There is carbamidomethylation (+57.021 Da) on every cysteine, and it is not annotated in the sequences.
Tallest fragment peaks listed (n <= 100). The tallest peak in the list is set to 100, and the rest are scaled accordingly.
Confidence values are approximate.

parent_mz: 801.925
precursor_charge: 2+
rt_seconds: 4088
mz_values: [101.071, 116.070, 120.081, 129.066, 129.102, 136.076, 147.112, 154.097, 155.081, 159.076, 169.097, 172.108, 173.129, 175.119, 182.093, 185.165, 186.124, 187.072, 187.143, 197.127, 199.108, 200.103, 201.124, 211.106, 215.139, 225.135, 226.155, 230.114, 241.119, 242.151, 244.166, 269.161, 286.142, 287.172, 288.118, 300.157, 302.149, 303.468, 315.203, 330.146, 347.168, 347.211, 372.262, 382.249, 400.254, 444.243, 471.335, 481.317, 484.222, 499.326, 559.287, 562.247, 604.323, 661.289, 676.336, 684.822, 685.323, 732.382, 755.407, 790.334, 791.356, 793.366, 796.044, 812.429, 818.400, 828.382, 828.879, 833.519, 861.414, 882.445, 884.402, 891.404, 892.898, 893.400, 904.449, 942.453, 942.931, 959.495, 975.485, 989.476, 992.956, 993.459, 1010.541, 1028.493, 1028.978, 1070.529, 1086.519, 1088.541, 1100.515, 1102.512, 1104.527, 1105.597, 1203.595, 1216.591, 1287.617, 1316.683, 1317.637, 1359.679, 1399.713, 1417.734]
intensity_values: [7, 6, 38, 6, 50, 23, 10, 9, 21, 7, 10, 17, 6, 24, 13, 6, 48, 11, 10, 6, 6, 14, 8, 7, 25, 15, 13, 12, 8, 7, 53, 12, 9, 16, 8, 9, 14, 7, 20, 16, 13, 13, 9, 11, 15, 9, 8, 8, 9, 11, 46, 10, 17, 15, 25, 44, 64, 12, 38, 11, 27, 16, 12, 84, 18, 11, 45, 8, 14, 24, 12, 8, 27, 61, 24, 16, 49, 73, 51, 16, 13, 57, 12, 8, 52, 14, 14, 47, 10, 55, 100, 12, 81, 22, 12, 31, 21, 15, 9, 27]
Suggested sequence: GKTLVEALDTMEAPK (very high)
Modifications: none; Calculated mass: 1601.8335 Da; Intensity explained: 33%; Cleavages seen: 12 of 14; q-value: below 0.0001; Protein match: Elongation factor 1-alpha (TGME49_286420, A0A125YKL3); Organism: Toxoplasma gondii; Neutral mass: 1601.835 Da
Ions assigned:
- y1-H2O, 129.10
- y1, 147.11
- b2-NH3, 169.10
- b2, 186.12
- y2-H2O, 226.16
- y2, 244.17
- b3-H2O, 269.16
- b3, 287.17
- int(VEA), 300.16
- y3, 315.20
- a4, 372.26
- b4-H2O, 382.25
- b4, 400.25
- y4, 444.24
- b5-H2O, 481.32
- b5, 499.33
- y6, 676.34
- y7, 791.36
- y8, 904.45
- y9, 975.49
- b10-H2O, 1010.54
- y10-H2O, 1086.52
- y10, 1104.53
- y11, 1203.60
- y12, 1316.68
- b13, 1359.68
- y13-H2O, 1399.71
- y13, 1417.73

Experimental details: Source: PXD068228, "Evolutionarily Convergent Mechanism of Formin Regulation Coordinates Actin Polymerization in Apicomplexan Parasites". Sampled organism(s): Toxoplasma gondii ME49. Recorded for this sample: strain: ME49; extract: in-gel tryptic digest. Digested with trypsin. Source instrument: Orbitrap Eclipse.